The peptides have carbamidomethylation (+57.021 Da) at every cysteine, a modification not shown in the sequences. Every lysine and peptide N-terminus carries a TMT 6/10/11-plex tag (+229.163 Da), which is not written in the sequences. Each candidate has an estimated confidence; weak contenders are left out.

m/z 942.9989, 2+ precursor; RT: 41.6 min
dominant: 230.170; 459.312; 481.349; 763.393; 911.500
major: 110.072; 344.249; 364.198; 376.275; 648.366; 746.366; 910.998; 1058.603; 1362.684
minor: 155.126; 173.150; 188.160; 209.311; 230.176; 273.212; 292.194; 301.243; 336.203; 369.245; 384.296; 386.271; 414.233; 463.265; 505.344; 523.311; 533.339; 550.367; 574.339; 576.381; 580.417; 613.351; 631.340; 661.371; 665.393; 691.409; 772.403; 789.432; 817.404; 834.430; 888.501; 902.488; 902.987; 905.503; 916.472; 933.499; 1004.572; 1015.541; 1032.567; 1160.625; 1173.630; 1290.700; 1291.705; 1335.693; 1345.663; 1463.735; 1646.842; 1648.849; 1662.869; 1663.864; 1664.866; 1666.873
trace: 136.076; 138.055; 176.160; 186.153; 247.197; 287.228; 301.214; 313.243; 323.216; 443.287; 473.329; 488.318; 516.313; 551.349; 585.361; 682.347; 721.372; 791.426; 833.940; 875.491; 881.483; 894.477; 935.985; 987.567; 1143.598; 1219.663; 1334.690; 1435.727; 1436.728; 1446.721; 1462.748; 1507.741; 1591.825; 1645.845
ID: RFDDAVVQSDM[Oxidation]K
Match confidence: very strong, 99%
PTMs: oxidation on M11 | Chemical formula: C75[13C]8H135N19[15N]2O26S | Calculated monoisotopic mass: 1883.9817 Da | Cleavages seen: 10 of 11 | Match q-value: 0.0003 | Source protein: Heat shock cognate 71 kDa protein (HSPA8, P11142) | Residues: 77-88 | Protein's organism: Homo sapiens
Ion assignments: 230.170 -> intact tag; 911.500 -> parent-CH4SO++ M+1; 459.312 -> y2-CH4SO; 763.393 -> b4; 648.366 -> b3; 910.998 -> parent-CH4SO++; 1362.684 -> b10; 376.275 -> y1; 746.366 -> b4-NH3; 1058.603 -> y8-CH4SO; 386.271 -> b1; 631.340 -> b3-NH3; 661.371 -> y4-CH4SO; 817.404 -> b5-NH3; 888.501 -> y6-CH4SO; 1173.630 -> y9-CH4SO; 905.503 -> a6; 916.472 -> b6-NH3; 789.432 -> y5-CH4SO; 574.339 -> y3-CH4SO; 1004.572 -> a7; 523.311 -> y2; 414.233 -> int(VVQS); 1345.663 -> b10-NH3; 1335.693 -> a10 M+1; 834.430 -> b5; 933.499 -> b6; 1015.541 -> b7-NH3; 1032.567 -> b7; 533.339 -> b2; 1160.625 -> b8; 505.344 -> a2; 1334.690 -> a10; 987.567 -> y7-CH4SO; 1436.728 -> y11-CH4SO M+1; 1143.598 -> b8-NH3; 1435.727 -> y11-CH4SO; 516.313 -> b2-NH3

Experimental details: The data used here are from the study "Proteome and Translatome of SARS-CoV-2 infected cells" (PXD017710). Biological source: Homo sapiens. Proteins were cut into peptides with trypsin. Acquired on Q Exactive HF with HCD.